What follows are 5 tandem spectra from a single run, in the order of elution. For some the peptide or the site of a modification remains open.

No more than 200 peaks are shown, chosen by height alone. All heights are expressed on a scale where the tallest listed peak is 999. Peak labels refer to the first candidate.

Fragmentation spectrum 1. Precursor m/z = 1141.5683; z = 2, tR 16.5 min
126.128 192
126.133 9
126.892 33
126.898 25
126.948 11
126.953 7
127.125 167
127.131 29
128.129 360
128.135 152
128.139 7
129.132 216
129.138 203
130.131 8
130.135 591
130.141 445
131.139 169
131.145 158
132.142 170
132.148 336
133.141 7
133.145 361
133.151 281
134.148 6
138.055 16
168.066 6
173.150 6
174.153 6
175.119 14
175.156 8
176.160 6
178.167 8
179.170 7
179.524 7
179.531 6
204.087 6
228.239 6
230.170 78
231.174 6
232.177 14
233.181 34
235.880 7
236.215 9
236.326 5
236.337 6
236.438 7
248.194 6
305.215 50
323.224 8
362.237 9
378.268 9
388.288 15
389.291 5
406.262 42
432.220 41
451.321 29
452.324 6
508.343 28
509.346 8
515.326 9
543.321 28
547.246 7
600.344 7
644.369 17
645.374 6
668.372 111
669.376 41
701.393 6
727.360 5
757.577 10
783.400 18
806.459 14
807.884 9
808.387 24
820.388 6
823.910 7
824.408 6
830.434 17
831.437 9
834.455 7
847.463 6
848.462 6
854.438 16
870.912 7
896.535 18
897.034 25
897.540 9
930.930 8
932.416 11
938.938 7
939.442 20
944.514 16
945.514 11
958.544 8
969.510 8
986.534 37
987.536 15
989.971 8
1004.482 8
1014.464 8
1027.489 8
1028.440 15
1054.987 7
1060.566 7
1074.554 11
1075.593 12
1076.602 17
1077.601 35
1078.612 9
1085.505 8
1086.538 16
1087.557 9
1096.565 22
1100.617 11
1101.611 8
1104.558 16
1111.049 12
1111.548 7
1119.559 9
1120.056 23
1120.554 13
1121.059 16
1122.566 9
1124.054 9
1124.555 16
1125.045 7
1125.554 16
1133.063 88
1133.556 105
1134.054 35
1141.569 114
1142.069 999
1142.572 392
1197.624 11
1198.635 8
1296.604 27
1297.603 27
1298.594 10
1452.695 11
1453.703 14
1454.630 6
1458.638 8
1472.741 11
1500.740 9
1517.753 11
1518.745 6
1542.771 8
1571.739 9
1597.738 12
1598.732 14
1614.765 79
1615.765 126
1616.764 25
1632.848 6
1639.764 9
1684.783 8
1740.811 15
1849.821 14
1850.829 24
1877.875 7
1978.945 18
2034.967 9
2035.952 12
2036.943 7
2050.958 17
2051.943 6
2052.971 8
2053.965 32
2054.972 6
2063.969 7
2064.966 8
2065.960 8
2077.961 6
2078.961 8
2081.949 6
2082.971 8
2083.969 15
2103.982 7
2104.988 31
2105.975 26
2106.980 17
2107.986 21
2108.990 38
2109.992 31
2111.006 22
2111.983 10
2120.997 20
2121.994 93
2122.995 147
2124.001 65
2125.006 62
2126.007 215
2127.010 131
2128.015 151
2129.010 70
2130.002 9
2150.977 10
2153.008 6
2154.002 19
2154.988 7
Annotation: [(451.32, "y1"), (508.34, "y2"), (668.37, "y3"), (783.40, "y4"), (854.44, "y5"), (1014.46, "y6"), (1085.51, "y7"), (1296.60, "y9"), (1452.70, "y10"), (938.94, "y14²⁺"), (406.26, "b1"), (543.32, "b2"), (644.37, "b3"), (701.39, "b4"), (830.43, "b5"), (986.53, "b6"), (1197.62, "b8"), (1614.77, "b12"), (807.88, "b12²⁺"), (969.51, "b6-NH3"), (1597.74, "b12-NH3"), (378.27, "a1"), (515.33, "a2"), (958.54, "a6"), (1133.06, "p-NH3²⁺"), (1141.57, "p²⁺"), (305.22, "tag ion"), (126.13, "reporter ion"), (126.13, "reporter ion"), (127.13, "reporter ion"), (127.13, "reporter ion"), (128.13, "reporter ion"), (128.14, "reporter ion"), (128.14, "reporter ion"), (129.13, "reporter ion"), (129.14, "reporter ion"), (130.13, "reporter ion"), (130.14, "reporter ion"), (130.14, "reporter ion"), (131.14, "reporter ion"), (131.15, "reporter ion"), (132.14, "reporter ion"), (132.15, "reporter ion"), (133.14, "reporter ion"), (133.15, "reporter ion"), (133.15, "reporter ion"), (134.15, "reporter ion"), (452.32, "y1 iso1"), (509.35, "y2 iso1"), (645.37, "b3 iso1"), (669.38, "y3 iso1"), (831.44, "b5 iso1"), (987.54, "b6 iso1"), (1133.56, "p-NH3²⁺ iso1"), (1134.05, "p-NH3²⁺ iso2"), (1198.64, "b8 iso1"), (1297.60, "y9 iso1"), (1453.70, "y10 iso1"), (1598.73, "b12-NH3 iso1"), (1615.77, "b12 iso1"), (1616.76, "b12 iso2")]
Best candidate: [+304.2071]-THTGERPNAC[+57.0215]ADC[+57.0215]GK[+304.2071]
Confidence in the match: very strong
Competing matches: none
Intensity explained: 56%
Protein match: Zinc finger protein 787 (ZNF787, Q6DD87)
Protein positions: 87-101
Measured neutral mass: 2281.122 Da

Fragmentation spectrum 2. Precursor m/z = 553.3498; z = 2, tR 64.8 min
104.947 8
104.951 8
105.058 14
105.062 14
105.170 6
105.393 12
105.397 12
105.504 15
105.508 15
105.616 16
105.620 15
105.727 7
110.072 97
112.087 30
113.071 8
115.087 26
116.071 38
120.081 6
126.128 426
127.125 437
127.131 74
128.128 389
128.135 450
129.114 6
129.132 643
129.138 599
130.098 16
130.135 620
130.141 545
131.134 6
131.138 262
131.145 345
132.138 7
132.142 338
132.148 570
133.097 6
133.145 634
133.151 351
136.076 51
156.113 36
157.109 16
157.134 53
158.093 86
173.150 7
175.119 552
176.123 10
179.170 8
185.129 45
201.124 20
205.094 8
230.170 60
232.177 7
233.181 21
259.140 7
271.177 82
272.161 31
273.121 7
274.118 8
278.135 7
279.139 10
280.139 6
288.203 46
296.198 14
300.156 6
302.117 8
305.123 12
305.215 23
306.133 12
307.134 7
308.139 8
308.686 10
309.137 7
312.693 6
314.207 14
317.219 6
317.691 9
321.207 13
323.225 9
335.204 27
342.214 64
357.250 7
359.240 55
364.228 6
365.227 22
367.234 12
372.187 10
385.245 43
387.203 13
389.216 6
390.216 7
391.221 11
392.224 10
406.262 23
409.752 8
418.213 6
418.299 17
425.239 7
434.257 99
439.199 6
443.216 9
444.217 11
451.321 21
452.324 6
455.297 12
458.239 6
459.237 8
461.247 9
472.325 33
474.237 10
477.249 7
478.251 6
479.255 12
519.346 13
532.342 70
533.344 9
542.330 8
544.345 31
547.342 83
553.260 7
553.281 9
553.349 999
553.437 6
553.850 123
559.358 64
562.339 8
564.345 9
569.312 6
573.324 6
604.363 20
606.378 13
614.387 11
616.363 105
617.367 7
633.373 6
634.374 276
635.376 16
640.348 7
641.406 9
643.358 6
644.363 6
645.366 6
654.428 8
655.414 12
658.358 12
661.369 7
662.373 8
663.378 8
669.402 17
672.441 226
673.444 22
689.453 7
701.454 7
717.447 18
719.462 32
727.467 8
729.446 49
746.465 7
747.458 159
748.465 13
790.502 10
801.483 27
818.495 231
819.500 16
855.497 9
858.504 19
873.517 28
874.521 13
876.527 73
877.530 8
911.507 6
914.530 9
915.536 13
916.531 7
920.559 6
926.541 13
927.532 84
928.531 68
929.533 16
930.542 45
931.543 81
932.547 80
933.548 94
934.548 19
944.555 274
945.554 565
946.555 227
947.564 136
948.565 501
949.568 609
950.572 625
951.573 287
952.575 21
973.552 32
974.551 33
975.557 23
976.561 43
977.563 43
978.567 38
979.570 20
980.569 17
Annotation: [(175.12, "y1"), (288.20, "y2"), (359.24, "y3"), (472.33, "y4"), (559.36, "y5"), (672.44, "y6"), (434.26, "b1"), (547.34, "b2"), (634.37, "b3"), (747.46, "b4"), (818.50, "b5"), (157.11, "y1-H2O"), (158.09, "y1-NH3"), (271.18, "y2-NH3"), (342.21, "y3-NH3"), (455.30, "y4-NH3"), (542.33, "y5-NH3"), (654.43, "y6-H2O"), (655.41, "y6-NH3"), (616.36, "b3-H2O"), (729.45, "b4-H2O"), (406.26, "a1"), (519.35, "a2"), (606.38, "a3"), (719.46, "a4"), (790.50, "a5"), (544.35, "p-H2O²⁺"), (553.35, "p²⁺"), (272.16, "SIA internal"), (296.20, "LSI-H2O internal"), (314.21, "LSI internal"), (385.25, "LSIA internal"), (112.09, "Imm-R-NH3"), (129.11, "Imm-R"), (305.22, "tag ion"), (126.13, "reporter ion"), (127.13, "reporter ion"), (127.13, "reporter ion"), (128.13, "reporter ion"), (128.14, "reporter ion"), (129.13, "reporter ion"), (129.14, "reporter ion"), (130.14, "reporter ion"), (130.14, "reporter ion"), (131.13, "reporter ion"), (131.14, "reporter ion"), (131.15, "reporter ion"), (132.14, "reporter ion"), (132.14, "reporter ion"), (132.15, "reporter ion"), (133.15, "reporter ion"), (133.15, "reporter ion"), (176.12, "y1 iso1"), (553.85, "p²⁺ iso1"), (617.37, "b3-H2O iso1"), (635.38, "b3 iso1"), (673.44, "y6 iso1"), (748.47, "b4 iso1"), (819.50, "b5 iso1")]
Best candidate: [+304.2071]-ELSIAIR
Confidence in the match: moderate
Competing matches: [+304.2071]-EISLALR (very weak)
Measured neutral mass: 1104.685 Da

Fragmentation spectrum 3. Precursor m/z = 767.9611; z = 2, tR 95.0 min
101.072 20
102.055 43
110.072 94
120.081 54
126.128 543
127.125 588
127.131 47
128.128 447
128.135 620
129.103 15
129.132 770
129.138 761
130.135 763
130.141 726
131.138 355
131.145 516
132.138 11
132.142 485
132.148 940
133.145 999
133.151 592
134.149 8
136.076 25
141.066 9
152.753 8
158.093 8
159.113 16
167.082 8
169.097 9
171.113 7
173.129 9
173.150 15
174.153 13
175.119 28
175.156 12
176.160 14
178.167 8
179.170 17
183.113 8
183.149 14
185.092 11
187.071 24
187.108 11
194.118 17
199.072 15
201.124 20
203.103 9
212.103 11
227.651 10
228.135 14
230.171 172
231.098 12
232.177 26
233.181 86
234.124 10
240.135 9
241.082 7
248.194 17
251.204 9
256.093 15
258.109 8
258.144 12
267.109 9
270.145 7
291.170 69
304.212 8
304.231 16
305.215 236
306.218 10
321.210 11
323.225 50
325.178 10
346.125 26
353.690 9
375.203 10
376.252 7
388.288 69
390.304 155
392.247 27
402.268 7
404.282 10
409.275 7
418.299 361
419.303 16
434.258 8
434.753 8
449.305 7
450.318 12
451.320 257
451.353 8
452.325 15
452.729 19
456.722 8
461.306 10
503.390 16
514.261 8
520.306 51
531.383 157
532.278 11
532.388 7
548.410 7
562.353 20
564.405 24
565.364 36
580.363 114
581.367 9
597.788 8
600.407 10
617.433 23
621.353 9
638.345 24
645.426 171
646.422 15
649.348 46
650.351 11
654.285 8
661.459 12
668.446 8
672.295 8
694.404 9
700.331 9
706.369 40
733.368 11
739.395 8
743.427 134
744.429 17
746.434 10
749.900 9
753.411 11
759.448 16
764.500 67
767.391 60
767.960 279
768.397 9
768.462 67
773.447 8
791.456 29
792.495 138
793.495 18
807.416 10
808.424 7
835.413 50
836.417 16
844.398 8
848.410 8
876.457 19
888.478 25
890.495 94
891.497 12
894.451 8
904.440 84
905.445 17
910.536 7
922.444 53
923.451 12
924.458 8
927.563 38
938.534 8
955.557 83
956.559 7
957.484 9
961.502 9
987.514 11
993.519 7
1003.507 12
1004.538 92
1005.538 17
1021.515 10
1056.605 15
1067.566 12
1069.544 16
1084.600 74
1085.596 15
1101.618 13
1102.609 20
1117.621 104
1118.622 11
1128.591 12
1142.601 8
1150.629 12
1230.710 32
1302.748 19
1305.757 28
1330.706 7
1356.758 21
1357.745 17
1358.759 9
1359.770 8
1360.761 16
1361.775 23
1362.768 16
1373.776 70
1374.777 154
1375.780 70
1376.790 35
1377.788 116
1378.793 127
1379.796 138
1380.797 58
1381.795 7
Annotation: [(451.32, "y1"), (580.36, "y2"), (743.43, "y3"), (890.50, "y4"), (1004.54, "y5"), (1117.62, "y6"), (418.30, "b1"), (531.38, "b2"), (645.43, "b3"), (792.50, "b4"), (955.56, "b5"), (1084.60, "b6"), (562.35, "y2-H2O"), (987.51, "y5-NH3"), (938.53, "b5-NH3"), (1067.57, "b6-NH3"), (390.30, "a1"), (503.39, "a2"), (617.43, "a3"), (764.50, "a4"), (927.56, "a5"), (1056.61, "a6"), (759.45, "p-NH3²⁺"), (767.96, "p²⁺"), (228.14, "LN internal"), (375.20, "LNF internal"), (102.06, "Imm-E"), (120.08, "Imm-F"), (136.08, "Imm-Y"), (305.22, "tag ion"), (126.13, "reporter ion"), (127.13, "reporter ion"), (127.13, "reporter ion"), (128.13, "reporter ion"), (128.14, "reporter ion"), (129.13, "reporter ion"), (129.14, "reporter ion"), (130.14, "reporter ion"), (130.14, "reporter ion"), (131.14, "reporter ion"), (131.15, "reporter ion"), (132.14, "reporter ion"), (132.14, "reporter ion"), (132.15, "reporter ion"), (133.15, "reporter ion"), (133.15, "reporter ion"), (134.15, "reporter ion"), (306.22, "tag ion iso1"), (419.30, "b1 iso1"), (452.33, "y1 iso1"), (532.39, "b2 iso1"), (581.37, "y2 iso1"), (744.43, "y3 iso1"), (768.46, "p²⁺ iso1"), (793.50, "b4 iso1"), (891.50, "y4 iso1"), (956.56, "b5 iso1"), (1005.54, "y5 iso1"), (1085.60, "b6 iso1"), (1118.62, "y6 iso1")]
Best candidate: [+304.2071]-LLNFYEK[+304.2071]
Confidence in the match: very strong
Competing matches: none
Intensity explained: 79%
Protein match: General transcription and DNA repair factor IIH helicase subunit XPD (ERCC2, P18074)
Protein positions: 90-96
Measured neutral mass: 1533.908 Da

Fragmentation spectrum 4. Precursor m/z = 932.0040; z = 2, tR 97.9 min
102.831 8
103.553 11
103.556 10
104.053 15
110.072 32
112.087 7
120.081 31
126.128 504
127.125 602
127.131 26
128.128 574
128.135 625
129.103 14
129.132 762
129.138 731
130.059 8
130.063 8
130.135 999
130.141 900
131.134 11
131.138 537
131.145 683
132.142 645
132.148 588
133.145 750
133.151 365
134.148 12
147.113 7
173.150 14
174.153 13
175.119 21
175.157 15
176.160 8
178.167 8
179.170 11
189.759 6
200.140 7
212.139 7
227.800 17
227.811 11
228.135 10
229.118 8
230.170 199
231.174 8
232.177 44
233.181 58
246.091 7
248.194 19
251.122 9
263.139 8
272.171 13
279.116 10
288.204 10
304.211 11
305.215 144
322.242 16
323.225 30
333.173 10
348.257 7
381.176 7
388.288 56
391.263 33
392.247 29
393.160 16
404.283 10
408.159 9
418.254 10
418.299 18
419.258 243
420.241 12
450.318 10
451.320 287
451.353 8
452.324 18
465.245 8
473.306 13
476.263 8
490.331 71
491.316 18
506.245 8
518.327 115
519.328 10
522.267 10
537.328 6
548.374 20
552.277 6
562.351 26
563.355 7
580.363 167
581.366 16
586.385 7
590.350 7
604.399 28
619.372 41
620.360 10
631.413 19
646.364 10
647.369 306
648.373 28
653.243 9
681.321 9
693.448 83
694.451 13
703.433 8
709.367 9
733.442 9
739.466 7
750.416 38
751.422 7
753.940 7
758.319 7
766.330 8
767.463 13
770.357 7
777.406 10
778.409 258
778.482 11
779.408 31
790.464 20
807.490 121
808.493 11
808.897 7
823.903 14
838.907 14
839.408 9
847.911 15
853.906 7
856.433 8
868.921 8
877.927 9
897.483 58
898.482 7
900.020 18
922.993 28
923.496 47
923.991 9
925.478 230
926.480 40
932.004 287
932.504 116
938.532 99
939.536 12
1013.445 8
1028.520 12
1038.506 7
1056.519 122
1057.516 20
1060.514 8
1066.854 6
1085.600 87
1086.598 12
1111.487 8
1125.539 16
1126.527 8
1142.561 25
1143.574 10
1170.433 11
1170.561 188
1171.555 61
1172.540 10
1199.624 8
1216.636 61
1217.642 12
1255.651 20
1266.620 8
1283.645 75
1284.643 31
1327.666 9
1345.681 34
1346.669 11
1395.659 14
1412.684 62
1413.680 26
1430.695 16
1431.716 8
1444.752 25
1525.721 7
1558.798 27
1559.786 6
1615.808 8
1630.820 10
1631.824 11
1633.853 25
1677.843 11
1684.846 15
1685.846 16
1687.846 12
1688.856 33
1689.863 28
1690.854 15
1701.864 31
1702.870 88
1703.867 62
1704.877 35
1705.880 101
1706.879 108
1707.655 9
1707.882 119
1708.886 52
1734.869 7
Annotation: [(451.32, "y1"), (580.36, "y2"), (693.45, "y3"), (807.49, "y4"), (938.53, "y5"), (1085.60, "y6"), (1216.64, "y7"), (1345.68, "y8"), (1444.75, "y9"), (419.26, "b1"), (518.33, "b2"), (647.37, "b3"), (778.41, "b4"), (925.48, "b5"), (1056.52, "b6"), (1170.56, "b7"), (1283.65, "b8"), (1412.68, "b9"), (562.35, "y2-H2O"), (790.46, "y4-NH3"), (1327.67, "y8-H2O"), (1038.51, "b6-H2O"), (1266.62, "b8-NH3"), (1395.66, "b9-NH3"), (391.26, "a1"), (490.33, "a2"), (619.37, "a3"), (750.42, "a4"), (897.48, "a5"), (1028.52, "a6"), (1142.56, "a7"), (1255.65, "a8"), (922.99, "p-H2O²⁺"), (923.50, "p-NH3²⁺"), (932.00, "p²⁺"), (200.14, "NI-CO internal"), (228.14, "NI internal"), (229.12, "VE internal"), (246.09, "MN internal"), (251.12, "MF-CO internal"), (279.12, "MF internal"), (393.16, "FMN internal"), (408.16, "EMF internal"), (506.25, "FMNI internal"), (104.05, "Imm-M"), (120.08, "Imm-F"), (305.22, "tag ion"), (126.13, "reporter ion"), (127.13, "reporter ion"), (127.13, "reporter ion"), (128.13, "reporter ion"), (128.14, "reporter ion"), (129.13, "reporter ion"), (129.14, "reporter ion"), (130.14, "reporter ion"), (130.14, "reporter ion"), (131.13, "reporter ion"), (131.14, "reporter ion"), (131.15, "reporter ion"), (132.14, "reporter ion"), (132.15, "reporter ion"), (133.15, "reporter ion"), (133.15, "reporter ion"), (134.15, "reporter ion"), (452.32, "y1 iso1"), (519.33, "b2 iso1"), (563.36, "y2-H2O iso1"), (581.37, "y2 iso1"), (648.37, "b3 iso1"), (694.45, "y3 iso1"), (751.42, "a4 iso1"), (779.41, "b4 iso1"), (808.49, "y4 iso1"), (898.48, "a5 iso1"), (923.99, "p-NH3²⁺ iso1"), (926.48, "b5 iso1"), (932.50, "p²⁺ iso1"), (939.54, "y5 iso1"), (1057.52, "b6 iso1"), (1086.60, "y6 iso1"), (1143.57, "a7 iso1"), (1171.56, "b7 iso1"), (1217.64, "y7 iso1"), (1284.64, "b8 iso1"), (1413.68, "b9 iso1")]
Best candidate: [+304.2071]-NVEMFMNIEK[+304.2071]
Confidence in the match: very strong
Competing matches: none
Intensity explained: 86%
Protein match: SWI/SNF complex subunit SMARCC1 (SMARCC1, Q92922)
Protein positions: 148-157
Measured neutral mass: 1861.993 Da

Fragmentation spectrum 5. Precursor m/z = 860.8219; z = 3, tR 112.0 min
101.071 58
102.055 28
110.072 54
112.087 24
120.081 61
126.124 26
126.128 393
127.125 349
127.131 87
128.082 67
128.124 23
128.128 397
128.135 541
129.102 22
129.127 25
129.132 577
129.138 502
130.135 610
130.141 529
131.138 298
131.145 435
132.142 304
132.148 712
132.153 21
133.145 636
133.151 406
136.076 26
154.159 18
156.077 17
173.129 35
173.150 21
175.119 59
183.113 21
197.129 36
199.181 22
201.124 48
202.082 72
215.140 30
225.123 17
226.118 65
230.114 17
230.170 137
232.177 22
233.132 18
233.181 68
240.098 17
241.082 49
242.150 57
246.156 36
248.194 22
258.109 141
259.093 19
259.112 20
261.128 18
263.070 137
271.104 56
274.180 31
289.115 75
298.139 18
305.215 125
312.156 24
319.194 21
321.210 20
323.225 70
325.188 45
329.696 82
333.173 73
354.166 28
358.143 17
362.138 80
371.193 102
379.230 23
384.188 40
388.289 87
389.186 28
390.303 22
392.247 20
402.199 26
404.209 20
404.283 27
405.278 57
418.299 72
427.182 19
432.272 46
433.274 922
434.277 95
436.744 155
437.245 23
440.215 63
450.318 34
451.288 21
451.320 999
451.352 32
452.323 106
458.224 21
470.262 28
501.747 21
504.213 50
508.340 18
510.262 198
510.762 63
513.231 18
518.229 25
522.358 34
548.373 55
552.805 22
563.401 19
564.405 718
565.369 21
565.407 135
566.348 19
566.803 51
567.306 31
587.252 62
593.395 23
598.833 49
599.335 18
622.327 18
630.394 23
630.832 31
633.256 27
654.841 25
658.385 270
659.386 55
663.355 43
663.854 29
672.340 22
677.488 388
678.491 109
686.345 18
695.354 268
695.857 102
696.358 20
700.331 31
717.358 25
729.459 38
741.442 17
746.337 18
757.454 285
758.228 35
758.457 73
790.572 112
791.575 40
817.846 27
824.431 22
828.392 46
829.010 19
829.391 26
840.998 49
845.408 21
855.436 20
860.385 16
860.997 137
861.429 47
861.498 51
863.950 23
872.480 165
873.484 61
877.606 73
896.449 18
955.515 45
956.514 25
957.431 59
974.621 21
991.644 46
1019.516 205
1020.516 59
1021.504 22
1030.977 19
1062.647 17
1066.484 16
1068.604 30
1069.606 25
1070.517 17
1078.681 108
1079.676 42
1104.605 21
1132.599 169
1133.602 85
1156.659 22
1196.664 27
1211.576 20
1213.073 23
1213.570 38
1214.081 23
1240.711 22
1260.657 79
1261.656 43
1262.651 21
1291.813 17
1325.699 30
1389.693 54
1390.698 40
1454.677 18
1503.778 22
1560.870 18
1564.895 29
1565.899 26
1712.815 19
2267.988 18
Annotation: [(451.32, "y1"), (564.41, "y2"), (677.49, "y3"), (790.57, "y4"), (877.61, "y5"), (991.64, "y6"), (1078.68, "y7"), (433.27, "b1"), (658.39, "b3"), (757.45, "b4"), (872.48, "b5"), (1019.52, "b6"), (1132.60, "b7"), (1260.66, "b8"), (1389.69, "b9"), (974.62, "y6-NH3"), (955.52, "b6-CH4SO"), (1068.60, "b7-CH4SO"), (1196.66, "b8-CH4SO"), (1325.70, "b9-CH4SO"), (405.28, "a1"), (630.39, "a3"), (729.46, "a4"), (1104.61, "a7"), (173.13, "IS-CO internal"), (183.11, "IS-H2O internal"), (201.12, "IS internal"), (202.08, "SN internal"), (226.12, "PQ internal"), (230.11, "QE-CO internal"), (233.13, "M[+15.9949]L-CO internal"), (240.10, "QE-H2O internal"), (242.15, "LQ internal"), (258.11, "QE internal"), (261.13, "M[+15.9949]L internal"), (263.07, "DM[+15.9949] internal"), (271.10, "SNS-H2O internal"), (289.12, "SNS internal"), (325.19, "PQV internal"), (362.14, "VDM[+15.9949] internal"), (371.19, "LQE internal"), (389.19, "M[+15.9949]LQ internal"), (402.20, "ISNS internal"), (440.22, "PQVD internal"), (458.22, "QEIS internal"), (504.21, "DM[+15.9949]LQ internal"), (518.23, "M[+15.9949]LQE internal"), (587.25, "PQVDM[+15.9949] internal"), (700.33, "PQVDM[+15.9949]L internal"), (101.07, "Imm-Q"), (102.06, "Imm-E"), (305.22, "tag ion"), (126.12, "reporter ion"), (126.13, "reporter ion"), (127.13, "reporter ion"), (127.13, "reporter ion"), (128.12, "reporter ion"), (128.13, "reporter ion"), (128.14, "reporter ion"), (129.13, "reporter ion"), (129.13, "reporter ion"), (129.14, "reporter ion"), (130.14, "reporter ion"), (130.14, "reporter ion"), (131.14, "reporter ion"), (131.15, "reporter ion"), (132.14, "reporter ion"), (132.15, "reporter ion"), (132.15, "reporter ion"), (133.15, "reporter ion"), (133.15, "reporter ion"), (259.11, "QE internal iso1"), (434.28, "b1 iso1"), (452.32, "y1 iso1"), (565.41, "y2 iso1"), (659.39, "b3 iso1"), (678.49, "y3 iso1"), (758.46, "b4 iso1"), (791.58, "y4 iso1"), (873.48, "b5 iso1"), (956.51, "b6-CH4SO iso1"), (1020.52, "b6 iso1"), (1069.61, "b7-CH4SO iso1"), (1079.68, "y7 iso1"), (1133.60, "b7 iso1"), (1261.66, "b8 iso1"), (1262.65, "b8 iso2"), (1390.70, "b9 iso1")]
Best candidate: [+304.2071]-QPQVDM[+15.9949]LQEISNSLLIK[+304.2071]
Confidence in the match: very strong
Competing matches: none
Intensity explained: 77%
Protein match: Nesprin-2 (SYNE2, Q8WXH0)
Protein positions: 6717-6733
Measured neutral mass: 2579.444 Da

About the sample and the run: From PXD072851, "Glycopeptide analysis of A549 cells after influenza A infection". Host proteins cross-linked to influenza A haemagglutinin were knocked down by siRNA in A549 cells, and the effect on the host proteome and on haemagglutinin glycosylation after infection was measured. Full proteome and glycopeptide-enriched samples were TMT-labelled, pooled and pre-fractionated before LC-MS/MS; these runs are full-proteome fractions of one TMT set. Sample conditions: organism: Homo sapiens; influenza A virus; strain: A549; material: cells; fraction: F13. Enzyme: trypsin. Note that fragmentation was by HCD.